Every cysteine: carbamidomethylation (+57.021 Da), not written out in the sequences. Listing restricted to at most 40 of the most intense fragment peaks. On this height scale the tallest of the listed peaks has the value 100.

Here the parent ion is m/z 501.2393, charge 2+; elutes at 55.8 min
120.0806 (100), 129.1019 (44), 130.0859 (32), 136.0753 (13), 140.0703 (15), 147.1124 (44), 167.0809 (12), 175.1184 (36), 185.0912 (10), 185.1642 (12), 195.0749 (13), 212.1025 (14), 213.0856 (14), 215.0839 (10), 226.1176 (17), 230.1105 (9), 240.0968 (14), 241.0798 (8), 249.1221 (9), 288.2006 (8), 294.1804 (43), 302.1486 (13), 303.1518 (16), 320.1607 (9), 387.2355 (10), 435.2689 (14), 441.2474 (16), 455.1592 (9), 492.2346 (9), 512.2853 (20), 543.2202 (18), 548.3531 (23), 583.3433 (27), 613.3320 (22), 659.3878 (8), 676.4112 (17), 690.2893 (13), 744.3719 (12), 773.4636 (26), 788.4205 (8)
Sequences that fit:
1. QEMTAFFK, probability 99%
Intensity explained: 56%
Cleavages seen: 6 of 7
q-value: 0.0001
Protein: Speedy protein A (Spdya, Q5IBH7)
Location: 68-75
Protein's organism: Mus musculus
Neutral mass: 1000.464 Da
Residues the ladder does not order: Q1-E2
Interpreted peaks:
120.0806	F immonium
129.1019	y1-H2O
130.0859	y1-NH3
147.1124	y1
230.1105	a2
240.0968	b2-H2O
241.0798	b2-NH3
294.1804	y2
302.1486	internal TAF-H2O
320.1607	internal TAF
441.2474	y3
492.2346	precursor-H2O 2+
512.2853	y4
543.2202	b5-H2O
613.3320	y5
690.2893	b6-H2O
744.3719	y6

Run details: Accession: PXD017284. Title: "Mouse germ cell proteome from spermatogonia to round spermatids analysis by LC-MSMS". The biological source of the sample is Mus musculus. Sample details: material: male germ cells; fraction: fraction 3. Proteins were digested with trypsin. MS instrument: Q Exactive HF | fragmentation: HCD.